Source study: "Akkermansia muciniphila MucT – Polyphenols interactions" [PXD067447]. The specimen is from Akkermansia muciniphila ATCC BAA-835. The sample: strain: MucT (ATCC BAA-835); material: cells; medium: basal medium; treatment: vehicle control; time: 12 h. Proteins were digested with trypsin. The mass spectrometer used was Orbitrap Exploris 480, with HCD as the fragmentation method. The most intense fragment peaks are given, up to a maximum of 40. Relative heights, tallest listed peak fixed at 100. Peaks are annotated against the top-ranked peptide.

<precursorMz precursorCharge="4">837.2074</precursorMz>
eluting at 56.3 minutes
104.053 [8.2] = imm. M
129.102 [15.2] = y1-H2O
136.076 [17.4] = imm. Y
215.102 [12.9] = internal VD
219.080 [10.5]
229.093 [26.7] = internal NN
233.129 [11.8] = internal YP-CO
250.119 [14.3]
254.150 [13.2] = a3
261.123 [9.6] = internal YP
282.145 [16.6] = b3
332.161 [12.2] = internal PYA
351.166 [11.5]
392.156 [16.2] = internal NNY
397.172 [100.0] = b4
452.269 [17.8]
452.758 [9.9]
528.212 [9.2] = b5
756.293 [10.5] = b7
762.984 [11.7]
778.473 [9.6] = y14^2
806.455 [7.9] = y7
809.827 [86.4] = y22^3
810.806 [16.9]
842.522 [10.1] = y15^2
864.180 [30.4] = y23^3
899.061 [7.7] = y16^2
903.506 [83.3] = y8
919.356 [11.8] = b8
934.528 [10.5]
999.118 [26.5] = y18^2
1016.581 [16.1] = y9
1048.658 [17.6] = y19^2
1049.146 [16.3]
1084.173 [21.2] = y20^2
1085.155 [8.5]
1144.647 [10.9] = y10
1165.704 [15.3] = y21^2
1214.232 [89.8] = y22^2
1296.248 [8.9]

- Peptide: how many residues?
  It has 30 residues.

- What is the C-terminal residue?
  The residue is lysine (K).

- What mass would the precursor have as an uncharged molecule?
  In daltons, 3344.800, from (m/z − 1.00728) × 4.

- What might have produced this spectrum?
  #1 (pyro)-QAVDMNNYPYAVSLLKALVKQLPGFLEGRK (prob. 0.99)

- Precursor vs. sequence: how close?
  Error +1.5 ppm vs. calculated m/z 837.2062.

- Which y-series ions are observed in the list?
  y7, y8, y9, y10, y14, y15, y16, y18, y19, y20, y21, y22 and y23.

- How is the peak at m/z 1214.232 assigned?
  What appears at m/z 1214.232 is y22^2, namely the last 22 residues (PYAVSLLKALVKQLPGFLEGRK), charge 2+.

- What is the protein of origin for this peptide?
  Tetratricopeptide repeat protein (Amuc_1443, B2UKZ2), residues 23 to 52.